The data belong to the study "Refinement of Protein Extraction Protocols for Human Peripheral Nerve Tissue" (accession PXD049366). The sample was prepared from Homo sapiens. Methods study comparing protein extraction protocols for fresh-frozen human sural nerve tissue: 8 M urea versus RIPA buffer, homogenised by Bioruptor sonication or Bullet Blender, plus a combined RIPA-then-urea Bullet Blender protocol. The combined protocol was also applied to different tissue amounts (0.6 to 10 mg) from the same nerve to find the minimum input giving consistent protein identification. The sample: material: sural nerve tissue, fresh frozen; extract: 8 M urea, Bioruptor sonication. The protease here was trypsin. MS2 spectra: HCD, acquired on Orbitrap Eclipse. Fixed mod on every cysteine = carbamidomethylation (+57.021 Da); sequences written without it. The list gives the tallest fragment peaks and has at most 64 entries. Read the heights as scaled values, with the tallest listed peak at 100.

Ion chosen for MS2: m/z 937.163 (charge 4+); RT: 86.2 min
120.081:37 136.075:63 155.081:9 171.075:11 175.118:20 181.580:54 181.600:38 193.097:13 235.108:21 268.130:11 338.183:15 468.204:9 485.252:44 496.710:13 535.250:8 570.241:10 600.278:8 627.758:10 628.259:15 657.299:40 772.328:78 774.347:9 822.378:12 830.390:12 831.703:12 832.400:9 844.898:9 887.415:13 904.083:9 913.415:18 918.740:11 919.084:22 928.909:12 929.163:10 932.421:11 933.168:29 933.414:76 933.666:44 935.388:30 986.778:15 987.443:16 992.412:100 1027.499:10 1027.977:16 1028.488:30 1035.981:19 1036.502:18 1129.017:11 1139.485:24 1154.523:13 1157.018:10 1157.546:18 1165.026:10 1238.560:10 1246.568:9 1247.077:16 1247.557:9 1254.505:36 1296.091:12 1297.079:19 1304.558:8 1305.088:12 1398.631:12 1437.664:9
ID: GPQGHQGPAGPP[Oxidation]GP[Oxidation]P[Oxidation]GPPGP[Oxidation]P[Oxidation]GVSGGGYDFGYDGDFYR (very low, 20%) or GPQGHQGPAGP[Oxidation]PGP[Oxidation]P[Oxidation]GPP[Oxidation]GPP[Oxidation]GVSGGGYDFGYDGDFYR (very low, 5%) or GPQGHQGPAGP[Oxidation]PGPP[Oxidation]GPP[Oxidation]GP[Oxidation]P[Oxidation]GVSGGGYDFGYDGDFYR (very low, 5%)
Neutral mass: 3744.623 Da
Annotation, taking the likeliest candidate: imm F = 120.08, imm Y = 136.08, b2 = 155.08, internal-P[Oxidation]G = 171.08, y1 = 175.12, internal-GPP[Oxidation] = 268.13, y2 = 338.18, y7++ = 468.20, y3 = 485.25, y8++ = 496.71, internal-P[Oxidation]P[Oxidation]GPPG = 535.25, y9++ = 570.24, y4 = 600.28, y10++ = 627.76, y5 = 657.30, y6 = 772.33, b9 = 830.39, b19++ = 844.90, b10 = 887.42, y7 = 935.39, y8 = 992.41, b23++ = 1035.98, y9 = 1139.49, b13 = 1154.52, b27++ = 1165.03, b28++ = 1246.57, b28++ isotope = 1247.08, y10 = 1254.51, b16 = 1437.66